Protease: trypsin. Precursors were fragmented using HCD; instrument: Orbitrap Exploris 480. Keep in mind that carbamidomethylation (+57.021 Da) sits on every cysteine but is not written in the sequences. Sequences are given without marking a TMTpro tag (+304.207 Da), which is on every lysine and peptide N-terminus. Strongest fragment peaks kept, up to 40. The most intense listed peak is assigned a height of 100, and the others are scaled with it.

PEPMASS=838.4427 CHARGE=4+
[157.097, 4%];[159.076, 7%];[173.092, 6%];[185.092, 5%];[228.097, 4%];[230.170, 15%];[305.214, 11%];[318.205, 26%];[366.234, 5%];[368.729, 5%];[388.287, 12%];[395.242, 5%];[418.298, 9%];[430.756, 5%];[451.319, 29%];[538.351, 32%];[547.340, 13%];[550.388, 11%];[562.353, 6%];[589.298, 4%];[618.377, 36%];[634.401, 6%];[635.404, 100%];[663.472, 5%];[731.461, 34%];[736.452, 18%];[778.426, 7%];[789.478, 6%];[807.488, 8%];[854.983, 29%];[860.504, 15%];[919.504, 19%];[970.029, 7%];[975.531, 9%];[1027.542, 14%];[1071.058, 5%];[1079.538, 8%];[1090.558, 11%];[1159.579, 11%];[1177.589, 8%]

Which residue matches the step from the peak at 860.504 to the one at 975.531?
The peaks are 115.027 apart, matching aspartate (D) with residue mass 115.027.

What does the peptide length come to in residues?
The peptide has 24 residues.

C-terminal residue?
K (lysine).

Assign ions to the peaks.
451.32 is y(1) +K | 538.35 is y(2) +S | 635.40 is y(3) +P | 318.21 is y(3)^2+ | 736.45 is y(4) +T | 368.73 is y(4)^2+ | 807.49 is y(5) +A | 418.30 is b(1) +L | 547.34 is b(2) +E | 618.38 is b(3) +A | 731.46 is b(4) +I | 860.50 is b(5) +E | 975.53 is b(6) +D | 1090.56 is b(7) +D | 1177.59 is b(8) +S | 854.98 is b(10)^2+ +VK | 919.50 is b(11)^2+ +E | 970.03 is b(12)^2+ +T | 1027.54 is b(13)^2+ +D | 1071.06 is b(14)^2+ +S | 789.48 is y(5)-18 | 395.24 is y(5)-18^2+ | 1159.58 is b(8)-18 | 157.10 is int. PS-28 | 159.08 is int. SA | 173.09 is int. AT | 185.09 is int. PS | 562.35 is int. KE | 778.43 is int. KETD | 305.21 is tag ion

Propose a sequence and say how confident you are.
  LEAIEDDSVKETDSSSASAATPSK - 99%

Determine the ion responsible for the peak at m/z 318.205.
At m/z 318.205 the ion is y(3)^2+, which denotes the last 3 residues (PSK), charge 2+.